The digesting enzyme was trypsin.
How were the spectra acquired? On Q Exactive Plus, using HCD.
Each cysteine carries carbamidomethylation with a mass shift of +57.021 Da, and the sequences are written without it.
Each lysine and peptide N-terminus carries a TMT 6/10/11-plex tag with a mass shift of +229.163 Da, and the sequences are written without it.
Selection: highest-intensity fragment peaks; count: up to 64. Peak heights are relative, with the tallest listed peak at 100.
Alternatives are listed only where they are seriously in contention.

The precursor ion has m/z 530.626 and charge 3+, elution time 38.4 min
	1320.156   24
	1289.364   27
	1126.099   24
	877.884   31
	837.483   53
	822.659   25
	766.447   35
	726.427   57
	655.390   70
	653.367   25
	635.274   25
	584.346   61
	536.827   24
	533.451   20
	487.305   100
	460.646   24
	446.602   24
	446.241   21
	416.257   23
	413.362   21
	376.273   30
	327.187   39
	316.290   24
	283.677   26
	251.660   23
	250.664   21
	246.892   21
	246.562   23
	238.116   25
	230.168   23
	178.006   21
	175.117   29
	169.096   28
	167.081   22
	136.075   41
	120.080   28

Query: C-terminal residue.
Arginine (R).

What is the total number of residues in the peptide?
Length: 13 residues.

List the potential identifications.
GLSPAALS[Phospho]PALQR
ID confidence: very high, 99%

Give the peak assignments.
169.096 = PA internal, 175.117 = y1, 230.168 = whole tag, 327.187 = y6-H3PO4++, 416.257 = y3, 487.305 = b3, 584.346 = y5, 653.367 = y6-H3PO4, 655.390 = b5, 726.427 = b6, 766.447 = y7-H3PO4, 837.483 = y8-H3PO4

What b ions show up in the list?
b3, b5 and b6.

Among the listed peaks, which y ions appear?
y1, y3 and y5.

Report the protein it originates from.
Ess-2-splicing factor homolog (ess2, F1QAX0), residues 383 to 395.

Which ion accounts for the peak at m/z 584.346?
The ion y5 accounts for m/z 584.346: the last 5 residues (PALQR), charge 1+.